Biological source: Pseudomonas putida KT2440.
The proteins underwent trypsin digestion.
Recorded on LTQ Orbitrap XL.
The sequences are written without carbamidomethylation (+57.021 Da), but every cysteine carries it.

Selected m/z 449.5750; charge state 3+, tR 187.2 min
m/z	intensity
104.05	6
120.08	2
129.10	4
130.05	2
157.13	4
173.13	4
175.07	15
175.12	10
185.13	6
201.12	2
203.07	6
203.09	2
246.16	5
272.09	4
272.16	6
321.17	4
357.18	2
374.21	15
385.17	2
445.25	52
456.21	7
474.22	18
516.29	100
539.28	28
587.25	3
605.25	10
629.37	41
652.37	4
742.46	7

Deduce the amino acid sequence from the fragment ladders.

The precursor, m/z 449.5750 with charge state 3+, has neutral mass 1345.703 Da.

Reading from the C-terminal end, the y series starts at water plus a proton (19.018):
y1 175.12: +156.10 = R
y2 246.16: +71.04 = A
y3 374.21: +128.05 = Q
y4 445.25: +71.04 = A
y5 516.29: +71.04 = A
y6 629.37: +113.08 = L/I
y7 742.46: +113.09 = L/I
MH+ minus the last y ion: 604.25 = a gap, left open

b series, N-terminal end first, starting from the mass of a proton (1.007):
b2 203.07: +202.06 = a gap consistent with A + M, or D + S
b ion 474.22: +271.15 = a gap, left open

b 474.22 plus y 742.46 differs from the neutral mass plus two protons by 131.04 = M

Reading, N- to C-terminus: (202.06 Da)(271.15 Da)MLLAAQAR (unresolved stretches are given as masses). Leu and Ile weigh the same, so both are written L.

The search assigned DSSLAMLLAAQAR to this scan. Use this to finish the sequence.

DS accounts for the 202.06 gap (calc. 202.059).
SLA accounts for the 271.15 gap (calc. 271.153).
Peptide mass: 1345.702 Da (calculated).

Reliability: almost certain, 99%
Peak identities: 175.12 [y1 +R], 246.16 [y2 +A], 374.21 [y3 +Q], 445.25 [y4 +A], 516.29 [y5 +A], 629.37 [y6 +L], 742.46 [y7 +L], 203.07 [b2 +DS], 474.22 [b5 +SLA], 357.18 [y3-NH3], 272.09 [b3-H2O], 385.17 [b4-H2O], 456.21 [b5-H2O], 587.25 [b6-H2O], 175.07 [a2], 157.13 [internal LA-CO], 173.13 [internal SL-CO], 185.13 [internal LA], 201.12 [internal SL], 203.09 [internal AM], 272.16 [internal SLA], 104.05 [Imm-M]